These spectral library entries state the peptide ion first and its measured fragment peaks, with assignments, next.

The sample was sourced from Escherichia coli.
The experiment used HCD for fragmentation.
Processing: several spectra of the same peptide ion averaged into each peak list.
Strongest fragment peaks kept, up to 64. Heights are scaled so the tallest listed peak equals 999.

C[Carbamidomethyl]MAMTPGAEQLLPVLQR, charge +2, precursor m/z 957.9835
133.043	31	a1
136.076	128	?
147.113	41	?
175.119	157	y1
216.080	260	?
217.136	33	?
218.150	85	?
228.134	37	?
264.083	223	a2
292.078	383	b2
298.097	130	?
300.155	40	?
301.769	99	?
301.786	452	?
303.177	45	y2
304.132	37	internal AMT
327.166	38	internal TPGA
342.201	32	?
355.161	61	internal PGAE
359.175	40	?
363.115	659	b3
393.126	40	?
400.256	31	?
402.178	58	?
410.202	28	?
416.259	61	y3
419.141	32	?
420.188	89	?
426.234	32	?
446.152	41	?
459.267	127	?
464.164	61	?
494.155	65	b4
498.266	81	?
519.204	39	?
572.351	33	?
577.192	53	b5-H2O
595.203	75	b5
595.347	29	?
596.302	35	internal PGAEQL
612.382	484	y5
700.407	80	?
725.466	130	y6
771.424	42	?
783.469	39	?
799.476	49	?
819.396	294	?
838.550	61	y7
890.432	102	?
900.526	49	?
917.467	38	?
961.465	84	?
966.607	77	y8
967.597	31	y8 isotope
1066.506	37	?
1095.649	63	y9
1144.612	31	?
1203.562	108	?
1223.709	61	y11
1308.777	96	?
1320.762	999	y12
1421.813	167	y13
1552.843	39	y14
1623.880	49	y15
Confidence in the match: very strong

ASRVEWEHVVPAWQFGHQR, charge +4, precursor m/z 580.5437
166.063	111	?
169.099	116	internal PA
169.135	604	internal VP-CO
175.121	223	y1
185.166	360	?
187.089	104	?
187.146	249	?
197.130	560	internal VP
205.066	160	?
207.126	100	?
213.162	190	?
215.141	502	?
217.139	123	?
226.157	104	?
230.114	118	?
235.121	413	?
240.100	103	?
244.168	598	?
276.137	120	internal QF
303.180	122	y2
304.135	149	?
322.669	96	y5 2+
326.174	169	?
376.194	541	y9 3+
378.188	102	y6-NH3 2+
397.217	106	?
440.241	134	y3
474.254	159	?
478.281	487	?
484.245	219	?
497.262	571	y4
498.243	963	b8 2+
512.300	222	?
533.753	462	?
543.294	104	b5
547.777	573	b9 2+
563.785	281	y9 2+
574.956	100	?
590.292	209	?
597.312	632	b10 2+
643.396	145	?
644.330	838	y5
662.329	97	?
663.827	243	?
681.357	459	b12 2+
684.349	169	?
699.344	209	?
728.374	134	?
729.371	141	b6
744.446	254	?
749.870	345	?
751.379	999	?
755.364	244	y6-NH3
772.391	285	y6
815.399	212	?
857.532	153	?
858.413	391	b7
929.433	325	?
947.501	378	?
958.471	100	y7
995.473	137	b8
1066.502	168	?
1094.544	111	b9
1193.615	279	b10
Confidence in the match: very strong

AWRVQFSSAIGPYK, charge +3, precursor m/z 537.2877
119.050	29	?
120.081	207	imm F
127.087	18	?
129.066	65	?
129.102	103	y1-H2O
130.086	22	y1-NH3
136.076	999	imm Y
147.113	38	y1
155.082	27	?
157.134	20	?
159.092	20	imm W
173.129	21	?
175.119	129	?
185.165	22	?
187.087	17	?
199.181	17	?
200.139	61	?
201.124	61	?
207.113	46	?
223.108	84	?
228.134	27	?
233.093	25	?
235.107	25	?
247.108	22	?
251.103	79	?
257.161	28	?
265.664	19	?
274.187	57	?
283.144	17	?
290.150	17	?
292.130	62	?
345.156	21	?
361.150	29	?
379.162	27	?
380.159	27	?
387.272	102	?
398.170	33	?
407.230	43	y3
414.223	20	b3
464.251	111	y4
529.276	36	?
550.335	310	?
577.336	42	y5
600.337	45	?
641.351	50	b5
648.373	26	y6
677.372	31	?
689.402	18	?
697.404	393	?
720.446	16	?
735.404	43	y7
736.408	43	?
761.425	19	?
766.424	33	?
770.409	27	b6-H2O
784.436	676	?
788.420	19	b6
794.421	38	?
822.439	38	y8
846.500	20	?
848.499	77	?
929.488	30	?
947.499	185	?
966.576	16	?
Confidence in the match: very strong

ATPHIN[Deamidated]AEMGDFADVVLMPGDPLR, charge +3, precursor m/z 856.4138
185.165	33	internal VL-CO
187.108	33	internal DV-CO
199.144	24	internal VV
213.160	42	internal VL
215.103	32	internal DV
235.119	24	internal PH
286.140	25	internal ADV
327.682	98	y6 2+
359.134	42	?
368.229	29	y3-NH3
385.255	570	y3
472.218	37	?
506.187	39	?
520.288	59	b5
557.307	47	y5
569.747	40	b11 2+
629.281	44	?
634.270	33	b12-H2O 2+
635.315	28	b6
637.229	33	?
637.331	39	y6-NH3
643.274	54	b12 2+
650.269	100	?
654.357	999	y6
663.308	26	internal PHIN[Deamidated]AE
669.794	30	b13-H2O 2+
678.798	35	b13 2+
699.804	42	?
700.794	91	?
706.351	32	b7
727.306	58	b14-H2O 2+
735.821	51	?
736.312	285	b14 2+
750.325	53	?
763.336	36	?
764.356	27	?
771.849	44	?
776.841	63	b15-H2O 2+
785.397	482	y7
785.846	104	b15 2+
826.378	25	b16-H2O 2+
834.410	24	?
835.389	80	b8
843.435	198	?
898.481	539	y8
942.504	52	?
966.415	91	?
997.549	309	y9
1023.455	25	b10
1057.530	54	?
1067.446	24	?
1096.622	50	y10
1128.568	74	?
1137.500	37	?
1138.484	137	b11
1211.646	75	y11
1230.693	30	?
1282.692	24	y12
1285.552	39	b12
1299.531	68	?
1356.589	28	b13
1471.617	117	b14
1570.686	48	b15
1669.756	26	b16
Confidence in the match: very strong